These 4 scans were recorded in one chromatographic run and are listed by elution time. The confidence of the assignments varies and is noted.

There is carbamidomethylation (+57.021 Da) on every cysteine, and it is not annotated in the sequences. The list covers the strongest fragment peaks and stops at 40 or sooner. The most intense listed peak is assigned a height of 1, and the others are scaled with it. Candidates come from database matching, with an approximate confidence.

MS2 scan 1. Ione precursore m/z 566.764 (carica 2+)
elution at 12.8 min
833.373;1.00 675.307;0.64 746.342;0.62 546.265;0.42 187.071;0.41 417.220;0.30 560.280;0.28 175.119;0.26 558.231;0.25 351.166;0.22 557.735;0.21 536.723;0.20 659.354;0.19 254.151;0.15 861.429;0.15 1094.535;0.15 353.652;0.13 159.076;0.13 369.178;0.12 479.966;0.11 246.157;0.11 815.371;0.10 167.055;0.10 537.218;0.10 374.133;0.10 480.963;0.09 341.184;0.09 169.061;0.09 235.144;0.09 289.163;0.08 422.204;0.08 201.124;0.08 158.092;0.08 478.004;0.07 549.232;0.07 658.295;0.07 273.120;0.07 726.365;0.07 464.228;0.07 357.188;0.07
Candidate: unknown
Observed mass: 1131.513 Da

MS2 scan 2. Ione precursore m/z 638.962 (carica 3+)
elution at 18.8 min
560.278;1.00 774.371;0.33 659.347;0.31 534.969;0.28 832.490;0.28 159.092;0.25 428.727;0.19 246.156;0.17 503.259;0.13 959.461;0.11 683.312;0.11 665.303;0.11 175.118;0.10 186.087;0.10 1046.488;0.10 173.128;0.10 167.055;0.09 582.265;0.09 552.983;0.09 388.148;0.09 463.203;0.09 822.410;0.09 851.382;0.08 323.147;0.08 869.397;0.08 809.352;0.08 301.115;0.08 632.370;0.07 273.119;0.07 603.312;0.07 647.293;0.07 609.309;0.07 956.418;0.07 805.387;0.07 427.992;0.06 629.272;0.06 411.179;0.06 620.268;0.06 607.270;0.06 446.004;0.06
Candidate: NAHSATTWSGQDVGGAEAR
Conf.: 75%
Alternative assignments: anything else, 25%
Observed mass: 1913.864 Da
Identified fragments:
560.278;1.00(y6) 774.371;0.33(y8) 659.347;0.31(y7) 534.969;0.28(none) 832.490;0.28(none) 159.092;0.25(immonium W) 428.727;0.19(none) 246.156;0.17(y2) 503.259;0.13(y5) 959.461;0.11(y10) 683.312;0.11(b7) 665.303;0.11(b7-H2O) 175.118;0.10(y1) 186.087;0.10(b2) 1046.488;0.10(y11) 173.128;0.10(none) 167.055;0.09(none) 582.265;0.09(b6) 552.983;0.09(none) 388.148;0.09(int. SGQD) 463.203;0.09(b5-H2O) 822.410;0.09(none) 851.382;0.08(b8-H2O) 323.147;0.08(b3) 869.397;0.08(b8) 809.352;0.08(none) 301.115;0.08(int. GQD) 632.370;0.07(none) 273.119;0.07(int. SGQ) 603.312;0.07(none) 647.293;0.07(none) 609.309;0.07(none) 956.418;0.07(b9) 805.387;0.07(none) 427.992;0.06(none) 629.272;0.06(none) 411.179;0.06(none) 620.268;0.06(none) 607.270;0.06(none) 446.004;0.06(none)

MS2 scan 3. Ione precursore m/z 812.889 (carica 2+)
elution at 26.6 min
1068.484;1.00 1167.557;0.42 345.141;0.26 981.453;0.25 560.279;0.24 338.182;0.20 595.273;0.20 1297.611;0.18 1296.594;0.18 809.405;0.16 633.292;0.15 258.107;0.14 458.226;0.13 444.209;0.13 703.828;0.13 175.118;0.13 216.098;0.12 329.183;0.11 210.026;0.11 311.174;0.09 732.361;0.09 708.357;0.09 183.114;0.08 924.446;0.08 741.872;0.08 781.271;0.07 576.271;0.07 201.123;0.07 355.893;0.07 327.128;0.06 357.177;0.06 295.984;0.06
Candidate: ISQEVSGDTLGDEFK
Conf.: 75%
Alternative assignments: anything else, 25%
Observed mass: 1623.763 Da
Identified fragments:
1068.484;1.00(y10) 1167.557;0.42(y11) 345.141;0.26(int. SQE) 981.453;0.25(y9) 560.279;0.24(none) 338.182;0.20(none) 595.273;0.20(y5) 1297.611;0.18(none) 1296.594;0.18(y12) 809.405;0.16(y7) 633.292;0.15(none) 258.107;0.14(int. QE) 458.226;0.13(b4) 444.209;0.13(int. SQEV) 703.828;0.13(y13-H2O++) 175.118;0.13(none) 216.098;0.12(int. SQ) 329.183;0.11(b3) 210.026;0.11(none) 311.174;0.09(b3-H2O) 732.361;0.09(none) 708.357;0.09(y6) 183.114;0.08(b2-H2O) 924.446;0.08(none) 741.872;0.08(none) 781.271;0.07(none) 576.271;0.07(none) 201.123;0.07(b2) 355.893;0.07(none) 327.128;0.06(int. SQE-H2O) 357.177;0.06(int. QEV) 295.984;0.06(none)

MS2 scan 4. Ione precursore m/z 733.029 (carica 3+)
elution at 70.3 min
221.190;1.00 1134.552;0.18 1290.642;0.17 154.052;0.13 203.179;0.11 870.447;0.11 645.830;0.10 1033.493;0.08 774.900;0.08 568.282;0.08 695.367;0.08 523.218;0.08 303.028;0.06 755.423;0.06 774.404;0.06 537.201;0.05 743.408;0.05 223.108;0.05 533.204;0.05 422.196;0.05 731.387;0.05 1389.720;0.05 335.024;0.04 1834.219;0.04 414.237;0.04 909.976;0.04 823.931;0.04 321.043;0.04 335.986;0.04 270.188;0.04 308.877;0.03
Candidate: LNSSM(+15.99)QEVPNVIWANSFSR as its M+2 isotope
Conf.: 35%
Alternative assignments: anything else, 65%
Observed mass: 2196.065 Da (M+2 peak)
Identified fragments:
221.190;1.00(none) 1134.552;0.18(none) 1290.642;0.17(y11) 154.052;0.13(none) 203.179;0.11(none) 870.447;0.11(none) 645.830;0.10(y11++) 1033.493;0.08(none) 774.900;0.08(none) 568.282;0.08(none) 695.367;0.08(y12++) 523.218;0.08(none) 303.028;0.06(none) 755.423;0.06(none) 774.404;0.06(none) 537.201;0.05(none) 743.408;0.05(none) 223.108;0.05(none) 533.204;0.05(none) 422.196;0.05(none) 731.387;0.05(none) 1389.720;0.05(y12) 335.024;0.04(none) 1834.219;0.04(none) 414.237;0.04(none) 909.976;0.04(none) 823.931;0.04(y14++) 321.043;0.04(none) 335.986;0.04(none) 270.188;0.04(none) 308.877;0.03(none)

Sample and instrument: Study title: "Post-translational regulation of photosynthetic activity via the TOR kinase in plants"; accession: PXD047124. In terms of species, the sample is from Nicotiana benthamiana. Enzymatic digestion was performed using trypsin. Run on Q Exactive, fragmented with HCD.